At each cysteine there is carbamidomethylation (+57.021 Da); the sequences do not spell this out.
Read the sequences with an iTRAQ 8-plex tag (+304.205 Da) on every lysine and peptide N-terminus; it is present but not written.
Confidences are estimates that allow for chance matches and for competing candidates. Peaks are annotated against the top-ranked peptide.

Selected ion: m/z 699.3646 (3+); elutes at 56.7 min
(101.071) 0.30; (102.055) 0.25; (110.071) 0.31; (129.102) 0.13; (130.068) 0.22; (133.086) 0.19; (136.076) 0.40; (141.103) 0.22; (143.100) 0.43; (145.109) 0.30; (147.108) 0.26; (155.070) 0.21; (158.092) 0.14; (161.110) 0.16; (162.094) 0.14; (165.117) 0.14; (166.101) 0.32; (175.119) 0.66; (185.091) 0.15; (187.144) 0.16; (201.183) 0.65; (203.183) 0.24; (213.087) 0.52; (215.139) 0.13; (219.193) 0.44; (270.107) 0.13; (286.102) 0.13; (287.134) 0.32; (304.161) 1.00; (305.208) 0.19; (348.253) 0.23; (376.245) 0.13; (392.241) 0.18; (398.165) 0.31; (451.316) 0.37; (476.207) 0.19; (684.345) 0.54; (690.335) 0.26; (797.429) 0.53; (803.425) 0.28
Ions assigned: 175.119 -> y(1) +R, 304.161 -> y(2) +E, 476.207 -> y(4) +GD, 690.335 -> y(6) +TI, 803.425 -> y(7) +I, 392.241 -> b(1) +S, 684.345 -> b(3) +YE, 797.429 -> b(4) +L, 158.092 -> y(1)-NH3, 287.134 -> y(2)-NH3, 270.107 -> int PDG, 398.165 -> int PDGQ, 101.071 -> imm Q, 102.055 -> imm E, 136.076 -> imm Y, 305.208 -> cleaved tag
Proposed sequence: SYELPDGQVITIGDER 99%
Modifications: only the fixed ones; Chemical formula: C84[13C]7H146N23[15N]O32; Precursor error: -1.0 ppm; Share of listed intensity explained: 48%; Order not fixed by the main ion series: Y2-E3, P5-V9, T11-I12, G13-D14

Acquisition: The protease here was trypsin. Recorded with HCD fragmentation (instrument: Q Exactive HF).